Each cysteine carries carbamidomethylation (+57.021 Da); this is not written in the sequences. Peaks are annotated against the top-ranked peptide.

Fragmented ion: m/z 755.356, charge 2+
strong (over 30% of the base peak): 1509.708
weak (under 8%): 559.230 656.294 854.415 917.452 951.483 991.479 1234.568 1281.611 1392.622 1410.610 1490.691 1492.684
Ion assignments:
b5 559.230
b6 656.294
b8 854.415
y8 951.483
b9 991.479
b11 1234.568
y11 1281.611
y12-H2O 1392.622
precursor 1509.708
Putative IDs:
* VETNDPVVHQDEK (99%)
Mods: none; Molecular formula: C63H100N18O25; Calculated monoisotopic mass: 1508.7107 Da; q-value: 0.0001; From protein: Major facilitator superfamily (MFS) profile domain-containing protein (PDIGIT_LOCUS361, A0A9W4U451); Protein positions: 199-211; Precursor neutral mass: 1508.697 Da

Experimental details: Organism(s): Periconia digitata. Experimental condition: strain: Y3 (CNCM I-4278); material: mycelium. Proteolysis: trypsin. Data were collected on timsTOF Pro.